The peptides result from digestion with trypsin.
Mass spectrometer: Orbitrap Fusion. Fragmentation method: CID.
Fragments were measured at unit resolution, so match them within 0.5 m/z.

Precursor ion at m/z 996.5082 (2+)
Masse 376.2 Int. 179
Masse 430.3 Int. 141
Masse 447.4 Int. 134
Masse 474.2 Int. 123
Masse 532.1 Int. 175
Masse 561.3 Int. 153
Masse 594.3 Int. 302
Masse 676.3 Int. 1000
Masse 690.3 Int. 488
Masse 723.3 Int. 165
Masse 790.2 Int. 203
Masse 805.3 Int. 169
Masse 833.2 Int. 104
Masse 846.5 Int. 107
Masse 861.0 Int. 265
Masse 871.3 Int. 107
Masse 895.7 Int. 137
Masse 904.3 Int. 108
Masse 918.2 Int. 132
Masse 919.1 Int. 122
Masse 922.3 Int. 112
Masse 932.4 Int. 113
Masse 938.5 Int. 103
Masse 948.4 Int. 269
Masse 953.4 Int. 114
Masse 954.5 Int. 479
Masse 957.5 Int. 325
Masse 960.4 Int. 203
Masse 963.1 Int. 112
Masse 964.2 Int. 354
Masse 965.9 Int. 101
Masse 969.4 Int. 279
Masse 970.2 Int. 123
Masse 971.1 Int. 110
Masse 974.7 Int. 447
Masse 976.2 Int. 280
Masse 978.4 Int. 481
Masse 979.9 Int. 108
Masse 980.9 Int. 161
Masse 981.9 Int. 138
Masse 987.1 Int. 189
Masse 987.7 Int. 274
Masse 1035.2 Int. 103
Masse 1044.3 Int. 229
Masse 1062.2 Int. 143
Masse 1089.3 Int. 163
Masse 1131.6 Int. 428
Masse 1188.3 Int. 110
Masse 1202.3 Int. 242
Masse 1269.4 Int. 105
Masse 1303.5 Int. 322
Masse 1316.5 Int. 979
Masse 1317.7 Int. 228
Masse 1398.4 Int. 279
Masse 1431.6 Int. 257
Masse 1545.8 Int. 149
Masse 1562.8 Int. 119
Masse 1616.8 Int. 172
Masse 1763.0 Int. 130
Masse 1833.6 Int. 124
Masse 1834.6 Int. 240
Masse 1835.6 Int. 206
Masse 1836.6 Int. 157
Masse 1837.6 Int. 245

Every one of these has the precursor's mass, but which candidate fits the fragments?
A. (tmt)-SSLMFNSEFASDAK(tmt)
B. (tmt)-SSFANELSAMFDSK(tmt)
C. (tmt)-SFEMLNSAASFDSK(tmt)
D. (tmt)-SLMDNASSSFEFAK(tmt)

Choose D, (tmt)-SLMDNASSSFEFAK(tmt). Counting the matched b and y ions gives 4 for A, 3 for B, 3 for C and 22 for D.

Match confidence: 99%
Ion assignments:
y1	376.2
b2	430.3
y2	447.4
b3	561.3
y3	594.3
b4	676.3
y4	723.3
b5	790.2
a6	833.2
b7	948.4
y6	957.5
parent-H2O 2+	987.7
b8	1035.2
y7	1044.3
y8	1131.6
y9	1202.3
b10	1269.4
y10	1316.5
b11	1398.4
y11	1431.6
y12	1562.8
b13	1616.8